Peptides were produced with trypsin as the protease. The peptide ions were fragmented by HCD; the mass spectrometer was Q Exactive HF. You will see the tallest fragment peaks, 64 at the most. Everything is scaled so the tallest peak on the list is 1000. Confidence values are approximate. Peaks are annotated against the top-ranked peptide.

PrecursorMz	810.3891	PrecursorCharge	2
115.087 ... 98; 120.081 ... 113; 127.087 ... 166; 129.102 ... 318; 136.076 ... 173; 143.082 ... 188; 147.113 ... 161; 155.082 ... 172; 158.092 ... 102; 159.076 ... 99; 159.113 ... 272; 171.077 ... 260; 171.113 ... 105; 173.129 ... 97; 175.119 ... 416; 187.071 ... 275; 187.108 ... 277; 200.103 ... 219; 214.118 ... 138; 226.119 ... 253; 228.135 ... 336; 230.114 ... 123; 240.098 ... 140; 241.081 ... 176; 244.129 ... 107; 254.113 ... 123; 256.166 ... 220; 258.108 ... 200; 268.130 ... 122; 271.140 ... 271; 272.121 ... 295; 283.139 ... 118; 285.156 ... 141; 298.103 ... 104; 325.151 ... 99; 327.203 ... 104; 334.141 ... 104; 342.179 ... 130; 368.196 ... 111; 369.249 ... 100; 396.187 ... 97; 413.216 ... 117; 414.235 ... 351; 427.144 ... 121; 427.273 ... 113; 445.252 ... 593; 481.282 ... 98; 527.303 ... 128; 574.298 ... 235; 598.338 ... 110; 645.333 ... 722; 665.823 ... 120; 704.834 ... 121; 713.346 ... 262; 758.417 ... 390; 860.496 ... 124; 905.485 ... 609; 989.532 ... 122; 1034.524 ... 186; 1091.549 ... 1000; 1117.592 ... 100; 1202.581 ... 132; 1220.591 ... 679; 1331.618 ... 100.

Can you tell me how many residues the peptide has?
16 residues long.

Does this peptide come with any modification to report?
No.

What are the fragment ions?
175.119 -> y1 | 445.252 -> y5 | 574.298 -> y6 | 645.333 -> y7 | 758.417 -> y8 | 905.485 -> y9 | 1034.524 -> y10 | 1091.549 -> y11 | 1220.591 -> y12 | 272.121 -> b3 | 158.092 -> y1-NH3 | 1202.581 -> y12-H2O | 1331.618 -> y13-NH3 | 665.823 -> y13-H2O²⁺ | 254.113 -> b3-H2O | 244.129 -> a3 | 159.076 -> int. EG-CO | 187.071 -> int. EG | 214.118 -> int. GGV | 228.135 -> int. VQ | 230.114 -> int. QE-CO | 240.098 -> int. QE-H2O | 258.108 -> int. QE | 271.140 -> int. GGGV | 334.141 -> int. GEF | 120.081 -> imm F

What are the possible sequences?
GDVQEGEFIAEGGGVR, very high

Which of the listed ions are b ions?
b3.

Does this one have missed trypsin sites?
Zero.